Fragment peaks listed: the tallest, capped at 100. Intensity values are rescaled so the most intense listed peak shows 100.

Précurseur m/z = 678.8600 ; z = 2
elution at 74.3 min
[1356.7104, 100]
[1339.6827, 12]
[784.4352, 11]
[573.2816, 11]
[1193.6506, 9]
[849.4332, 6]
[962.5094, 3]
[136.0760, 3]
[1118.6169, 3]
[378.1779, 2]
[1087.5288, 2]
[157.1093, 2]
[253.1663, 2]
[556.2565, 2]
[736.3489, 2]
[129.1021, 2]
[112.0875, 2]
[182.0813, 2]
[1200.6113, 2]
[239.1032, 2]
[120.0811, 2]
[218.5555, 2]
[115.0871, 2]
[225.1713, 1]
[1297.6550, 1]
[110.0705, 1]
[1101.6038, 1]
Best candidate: RLMGDYLLRGY
Assignment confidence: 0.99
Modified residues: none
Formula: C61H97N17O16S
Error: +2.5 ppm
Backbone bonds with an ion: 8 of 10
Taxon: Homo sapiens
Order not shown by the fragments: M3-D5
Explained peaks: 112.0875 is Imm-R-NH3 | 136.0760 is Imm-Y | 182.0813 is y1+ | 239.1032 is y2+ | 253.1663 is b2-NH3+ | 378.1779 is y3-NH3+ | 556.2565 is b5-NH3+ | 573.2816 is b5+ | 736.3489 is b6+ | 784.4352 is y6+ | 849.4332 is b7+ | 962.5094 is b8+ | 1087.5288 is y9+ | 1101.6038 is b9-NH3+ | 1118.6169 is b9+ | 1200.6113 is y10+ | 1356.7104 is precursor+

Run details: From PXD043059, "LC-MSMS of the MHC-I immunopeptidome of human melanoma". Derived from Homo sapiens. Sample conditions: extract: MHC class I immunoprecipitated peptides. Digestion protocol: none (no protease). The instrument used was orbitrap.